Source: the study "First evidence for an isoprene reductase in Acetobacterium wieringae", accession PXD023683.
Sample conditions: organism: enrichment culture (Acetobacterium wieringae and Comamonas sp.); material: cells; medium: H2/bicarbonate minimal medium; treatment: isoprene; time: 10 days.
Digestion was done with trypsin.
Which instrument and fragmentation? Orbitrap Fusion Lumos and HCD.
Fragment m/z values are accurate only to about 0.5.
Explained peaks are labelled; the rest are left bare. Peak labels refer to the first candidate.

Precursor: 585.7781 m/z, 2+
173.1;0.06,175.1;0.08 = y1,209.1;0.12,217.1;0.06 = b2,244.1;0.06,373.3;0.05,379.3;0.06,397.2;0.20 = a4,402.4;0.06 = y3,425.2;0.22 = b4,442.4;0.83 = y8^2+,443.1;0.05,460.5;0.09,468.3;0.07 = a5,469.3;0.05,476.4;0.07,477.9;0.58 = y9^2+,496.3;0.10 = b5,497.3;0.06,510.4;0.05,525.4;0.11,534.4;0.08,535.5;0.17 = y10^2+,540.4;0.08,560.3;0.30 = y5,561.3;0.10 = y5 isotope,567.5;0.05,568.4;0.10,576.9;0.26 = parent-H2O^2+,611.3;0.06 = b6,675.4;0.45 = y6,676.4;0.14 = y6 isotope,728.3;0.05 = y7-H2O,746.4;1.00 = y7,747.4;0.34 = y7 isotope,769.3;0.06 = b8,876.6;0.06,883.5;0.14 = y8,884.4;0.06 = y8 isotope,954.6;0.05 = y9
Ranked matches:
  TDAHADSAINR, 0.99
Molecular formula: C46H75N17O19
Backbone bonds with an ion: 8 of 10